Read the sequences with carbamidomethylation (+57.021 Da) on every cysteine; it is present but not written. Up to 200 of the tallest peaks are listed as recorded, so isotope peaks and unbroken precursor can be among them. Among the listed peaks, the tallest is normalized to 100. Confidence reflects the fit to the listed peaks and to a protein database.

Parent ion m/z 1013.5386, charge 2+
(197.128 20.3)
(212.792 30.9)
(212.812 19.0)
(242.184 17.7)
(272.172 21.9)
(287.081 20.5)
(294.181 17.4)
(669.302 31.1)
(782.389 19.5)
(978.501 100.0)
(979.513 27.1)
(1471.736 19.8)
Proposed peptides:
* KLTVNSEIYPVLCGSAFK (probable, 90%)
Modified residues: only the fixed ones
Chemical formula: C92H148N22O27S
Calculated monoisotopic mass: 2025.0605 Da
Error: +1.1 ppm
Intensity explained: 68%
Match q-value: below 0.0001
Precursor neutral mass: 2025.063 Da
Assignments:
ion	m/z
internal PV	197.128
b2	242.184
y2	294.181
y6	669.302
y7	782.389
y9	978.501
y9 iso1	979.513

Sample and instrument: The sample was digested using trypsin. Note that the instrument was Q Exactive HF.